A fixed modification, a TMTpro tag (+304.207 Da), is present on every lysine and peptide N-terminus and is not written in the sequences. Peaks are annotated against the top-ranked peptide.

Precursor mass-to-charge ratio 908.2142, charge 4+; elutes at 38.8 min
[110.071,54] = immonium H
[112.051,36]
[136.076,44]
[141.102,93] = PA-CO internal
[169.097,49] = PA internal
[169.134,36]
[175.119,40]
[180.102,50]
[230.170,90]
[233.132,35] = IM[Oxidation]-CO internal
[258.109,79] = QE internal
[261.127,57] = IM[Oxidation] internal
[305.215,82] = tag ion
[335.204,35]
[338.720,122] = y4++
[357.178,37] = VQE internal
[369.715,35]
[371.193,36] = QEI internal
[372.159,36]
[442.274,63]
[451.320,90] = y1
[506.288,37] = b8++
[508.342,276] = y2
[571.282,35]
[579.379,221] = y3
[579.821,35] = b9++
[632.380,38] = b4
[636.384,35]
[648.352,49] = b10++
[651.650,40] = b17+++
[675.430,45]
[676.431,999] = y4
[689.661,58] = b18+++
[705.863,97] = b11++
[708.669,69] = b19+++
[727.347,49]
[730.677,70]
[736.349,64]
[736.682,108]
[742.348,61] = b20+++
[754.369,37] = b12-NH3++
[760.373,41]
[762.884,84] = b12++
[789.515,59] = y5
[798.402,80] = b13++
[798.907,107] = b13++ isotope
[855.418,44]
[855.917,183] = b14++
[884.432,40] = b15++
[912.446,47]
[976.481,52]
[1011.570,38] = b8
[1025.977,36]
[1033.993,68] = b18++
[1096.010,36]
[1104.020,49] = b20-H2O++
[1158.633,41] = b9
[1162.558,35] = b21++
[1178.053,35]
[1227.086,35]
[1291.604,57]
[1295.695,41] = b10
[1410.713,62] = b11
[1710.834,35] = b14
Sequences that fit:
#1 GRGGPPGQFHDNAN[Deamidated]GGQNGTVQEIM[Oxidation]IPAGK (65%)
#2 GRGGPPGQFHDNANGGQN[Deamidated]GTVQEIM[Oxidation]IPAGK (30%)
Positional isomers that this scan does not fully resolve.
Protein match: Far upstream element-binding protein 2 (KHSRP, Q92945) | Protein's organism: Homo sapiens

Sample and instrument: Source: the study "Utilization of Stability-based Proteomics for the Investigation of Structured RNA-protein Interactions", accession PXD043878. Derived from Homo sapiens. The sample: strain: LNCaP; material: nuclear lysate. Digested with trypsin. The measurements used Orbitrap Exploris 480 as the mass spectrometer and HCD for fragmentation.